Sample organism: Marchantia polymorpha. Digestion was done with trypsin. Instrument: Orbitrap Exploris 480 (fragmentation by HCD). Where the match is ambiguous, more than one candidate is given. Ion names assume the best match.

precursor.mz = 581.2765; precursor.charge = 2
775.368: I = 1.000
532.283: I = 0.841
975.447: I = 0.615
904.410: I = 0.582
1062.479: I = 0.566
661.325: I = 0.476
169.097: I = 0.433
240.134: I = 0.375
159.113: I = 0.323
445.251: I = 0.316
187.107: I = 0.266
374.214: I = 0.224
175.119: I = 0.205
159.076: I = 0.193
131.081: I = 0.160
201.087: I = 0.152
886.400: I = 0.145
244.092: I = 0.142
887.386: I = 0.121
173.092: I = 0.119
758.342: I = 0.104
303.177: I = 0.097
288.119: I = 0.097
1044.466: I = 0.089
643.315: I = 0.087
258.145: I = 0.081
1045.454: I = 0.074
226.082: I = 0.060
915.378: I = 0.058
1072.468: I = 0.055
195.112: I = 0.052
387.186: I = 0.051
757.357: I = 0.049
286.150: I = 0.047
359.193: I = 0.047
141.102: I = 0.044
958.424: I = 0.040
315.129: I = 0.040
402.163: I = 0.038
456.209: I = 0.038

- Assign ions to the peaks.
  y(1) +R = 175.119; y(2) +Q = 303.177; y(3) +A = 374.214; y(4) +A = 445.251; y(5) +S = 532.283; y(6) +E = 661.325; y(7) +N = 775.368; y(8) +E = 904.410; y(9) +A = 975.447; y(10) +S = 1062.479; b(2) +VS = 187.107; b(3) +A = 258.145; b(4) +E = 387.186; y(2)-NH3 = 286.150; y(6)-H2O = 643.315; y(7)-H2O = 757.357; y(7)-NH3 = 758.342; y(8)-H2O = 886.400; y(8)-NH3 = 887.386; y(9)-NH3 = 958.424; y(10)-H2O = 1044.466; y(10)-NH3 = 1045.454; b(2)-H2O = 169.097; b(3)-H2O = 240.134; a(2) = 159.113; a(4) = 359.193; internal SA-CO = 131.081; internal SA = 159.076; internal AE-CO = 173.092; internal AE = 201.087; internal EN-H2O = 226.082; internal EN = 244.092; internal SAE = 288.119; internal AEN = 315.129; internal SAEN = 402.163

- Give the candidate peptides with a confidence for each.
  VSAENESAAQR
Confidence: secure